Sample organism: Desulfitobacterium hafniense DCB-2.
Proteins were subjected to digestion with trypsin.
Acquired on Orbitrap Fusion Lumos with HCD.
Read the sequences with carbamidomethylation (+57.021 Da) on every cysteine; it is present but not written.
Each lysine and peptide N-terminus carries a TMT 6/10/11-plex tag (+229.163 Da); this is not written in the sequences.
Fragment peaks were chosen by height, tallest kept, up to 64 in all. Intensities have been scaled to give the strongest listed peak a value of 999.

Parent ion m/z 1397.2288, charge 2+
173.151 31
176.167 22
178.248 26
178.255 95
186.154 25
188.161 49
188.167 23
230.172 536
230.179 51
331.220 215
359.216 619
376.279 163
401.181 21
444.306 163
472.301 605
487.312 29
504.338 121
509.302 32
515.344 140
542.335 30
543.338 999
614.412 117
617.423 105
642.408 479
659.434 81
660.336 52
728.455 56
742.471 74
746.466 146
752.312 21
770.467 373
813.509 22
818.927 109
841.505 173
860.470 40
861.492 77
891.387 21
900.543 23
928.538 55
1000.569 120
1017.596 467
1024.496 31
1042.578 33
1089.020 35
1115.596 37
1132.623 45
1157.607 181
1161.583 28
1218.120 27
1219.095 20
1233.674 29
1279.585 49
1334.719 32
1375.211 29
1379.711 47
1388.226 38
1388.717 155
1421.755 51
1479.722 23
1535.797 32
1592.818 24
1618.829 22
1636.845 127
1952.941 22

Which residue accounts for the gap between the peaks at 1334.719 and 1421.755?
Measured gap 87.036 versus residue mass 87.032: a match to serine (S).

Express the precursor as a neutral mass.
That works out to 2792.443 Da: (m/z − 1.00728) × 2.

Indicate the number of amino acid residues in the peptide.
Length: 21 residues.

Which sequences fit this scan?
1) ELAVQASNDTNSTTDRDEIQK [secure]

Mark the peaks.
- 376.28: y1
- 504.34: y2
- 617.42: y3
- 746.47: y4
- 861.49: y5
- 1017.60: y6
- 1132.62: y7
- 1233.67: y8
- 1334.72: y9
- 1421.76: y10
- 1535.80: y11
- 1636.85: y12
- 818.93: y12²⁺
- 1952.94: y15
- 1161.58: y19²⁺
- 1218.12: y20²⁺
- 359.22: b1
- 472.30: b2
- 543.34: b3
- 642.41: b4
- 770.47: b5
- 841.51: b6
- 928.54: b7
- 1042.58: b8
- 1157.61: b9
- 1024.50: b17²⁺
- 1089.02: b18²⁺
- 487.31: y2-NH3
- 728.46: y4-H2O
- 1000.57: y6-NH3
- 1115.60: y7-NH3
- 1618.83: y12-H2O
- 331.22: a1
- 444.31: a2
- 515.34: a3
- 614.41: a4
- 742.47: a5
- 813.51: a6
- 900.54: a7
- 1388.23: precursor-H2O²⁺
- 1388.72: precursor-NH3²⁺
- 401.18: internal RDE
- 230.17: whole tag